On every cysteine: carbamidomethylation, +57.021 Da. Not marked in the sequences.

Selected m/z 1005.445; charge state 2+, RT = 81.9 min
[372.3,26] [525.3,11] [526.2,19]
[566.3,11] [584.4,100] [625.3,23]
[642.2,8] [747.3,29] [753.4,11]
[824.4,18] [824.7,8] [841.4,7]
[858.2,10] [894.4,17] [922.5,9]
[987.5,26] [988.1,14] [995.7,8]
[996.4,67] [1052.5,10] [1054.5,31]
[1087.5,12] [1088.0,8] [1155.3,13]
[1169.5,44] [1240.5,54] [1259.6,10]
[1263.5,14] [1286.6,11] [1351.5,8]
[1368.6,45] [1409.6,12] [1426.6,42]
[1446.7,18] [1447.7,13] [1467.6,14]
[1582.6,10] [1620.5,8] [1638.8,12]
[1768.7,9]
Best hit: QLGEDVQADCFYPDGPAK
Confidence in the match: very strong, 99%
Modified residues: only the fixed ones
Calculated monoisotopic mass: 2008.8837 Da
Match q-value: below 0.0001
From protein: YdbS-like PH domain-containing protein (AB1Y20_014949, A0AB34JZX6)
Position in protein: 186-203
Taxon: Prymnesium parvum
Precursor neutral mass: 2008.875 Da
Peak identities: y6 584.4 | p-18^2 996.4 | y11 1240.5 | y12 1368.6 | y10 1169.5 | b12 1426.6 | y9 1054.5 | y7 747.3 | y4 372.3 | b6-17 625.3 | b5-17 526.2 | b8-17 824.4 | y8 894.4 | b11 1263.5 | y13 1467.6 | b12-17 1409.6 | b14 1638.8 | b7-17 753.4 | y6-18 566.3 | b5-18 525.3 | y14 1582.6 | y16 1768.7 | y12-17 1351.5 | b6 642.2 | b8 841.4

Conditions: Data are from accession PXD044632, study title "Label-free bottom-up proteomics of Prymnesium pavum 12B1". Source species: Prymnesium parvum. Conditions of this sample: strain: 12B1; material: lyophilized cell pellet; extract: tryptic peptides (urea/SDS lysate). The digest was prepared with trypsin. Spectra were acquired by CID fragmentation; the instrument was Orbitrap Fusion. Fragments were measured at unit resolution, so match them within 0.5 m/z.